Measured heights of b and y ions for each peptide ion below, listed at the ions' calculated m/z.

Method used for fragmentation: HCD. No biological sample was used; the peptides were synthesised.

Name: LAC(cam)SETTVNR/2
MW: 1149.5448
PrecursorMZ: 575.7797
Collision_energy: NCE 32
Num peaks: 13
175.119 8 y1
185.128 26 b2
289.162 12 y2
345.159 17 b3
388.230 13 y3
483.719 32 y8++
489.278 23 y4
519.238 2 y9++
590.326 54 y5
719.368 46 y6
806.400 100 y7
966.431 75 y8
1037.468 29 y9

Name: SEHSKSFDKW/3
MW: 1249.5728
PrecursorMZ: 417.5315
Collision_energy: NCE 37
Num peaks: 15
205.097 62 y1
217.082 46 b2
298.147 8 y4++
333.192 88 y2
354.141 100 b3
441.173 38 b4
448.219 65 y3
449.227 15 y7++
517.756 19 y8++
569.268 35 b5
595.287 23 y4
656.300 8 b6
682.320 35 y5
810.414 12 y6
897.446 15 y7

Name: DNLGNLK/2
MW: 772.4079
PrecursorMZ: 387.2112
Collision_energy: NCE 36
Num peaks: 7
147.113 70 y1
216.134 3 y4++
230.077 55 b2
260.197 55 y2
374.240 22 y3
431.261 100 y4
544.345 24 y5

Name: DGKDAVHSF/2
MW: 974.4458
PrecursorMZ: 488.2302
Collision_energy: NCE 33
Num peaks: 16
166.086 62 y1
173.056 8 b2
253.118 86 y2
301.151 21 b3
362.175 64 b7++
390.177 71 y3
402.206 25 y7++
405.691 48 b8++
416.178 37 b4
430.717 61 y8++
487.215 33 b5
489.246 15 y4
560.283 20 y5
586.283 100 b6
675.310 93 y6
723.342 45 b7

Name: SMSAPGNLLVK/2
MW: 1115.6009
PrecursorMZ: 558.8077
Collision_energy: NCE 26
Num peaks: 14
147.113 3 y1
219.080 35 b2
246.181 2 y2
306.112 16 b3
359.265 2 y3
370.737 32 y7++
377.149 6 b4
406.255 3 y8++
449.771 1 y9++
515.292 2 y10++
643.414 4 y6
740.466 100 y7
811.504 15 y8
898.536 73 y9

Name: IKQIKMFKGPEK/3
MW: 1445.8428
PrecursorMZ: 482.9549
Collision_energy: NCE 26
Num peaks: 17
147.113 24 y1
242.186 16 b2
276.155 6 y2
370.245 12 b3
373.208 10 y3
418.720 6 y7++
430.230 12 y4
445.270 26 b7++
482.768 42 y8++
539.310 20 y9++
558.325 23 y5
603.339 100 y10++
650.876 33 b11++
667.387 85 y11++
705.393 12 y6
836.433 14 y7
964.528 6 y8

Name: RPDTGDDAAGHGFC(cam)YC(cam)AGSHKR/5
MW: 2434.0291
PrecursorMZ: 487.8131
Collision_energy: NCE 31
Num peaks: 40
175.119 50 y1
220.640 7 y3++
254.161 59 b2
264.132 10 b5++
264.156 8 y4++
292.667 21 y5++
303.214 18 y2
321.646 12 b6++
328.185 17 y6++
369.188 91 b3
379.159 17 b7++
408.201 38 y7++
440.273 16 y3
450.196 5 b9++
470.236 59 b4
489.732 19 y8++
493.884 47 y12+++
512.891 51 y13+++
527.257 62 b5
536.570 80 y14+++
560.249 34 y15+++
569.748 24 y9++
584.326 100 y5
598.591 32 y16+++
636.934 4 y17+++
642.284 57 b6
643.282 32 y10++
655.363 97 y6
655.941 7 y18+++
671.793 73 y11++
740.322 33 y12++
757.311 69 b7
768.833 19 y13++
804.351 13 y14++
815.394 43 y7
828.348 8 b8
839.870 5 y15++
978.457 13 y8
1138.488 4 y9
1342.578 6 y11

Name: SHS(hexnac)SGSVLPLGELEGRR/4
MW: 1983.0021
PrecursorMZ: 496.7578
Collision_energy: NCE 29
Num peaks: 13
175.119 5 y1
194.624 4 y3++
225.098 100 b2
315.688 2 y5++
342.861 4 y9+++
388.242 2 y3
513.788 26 y9++
570.330 7 y10++
619.864 2 y11++
663.380 5 y12++
691.891 16 y13++
735.407 62 y14++
1026.569 3 y9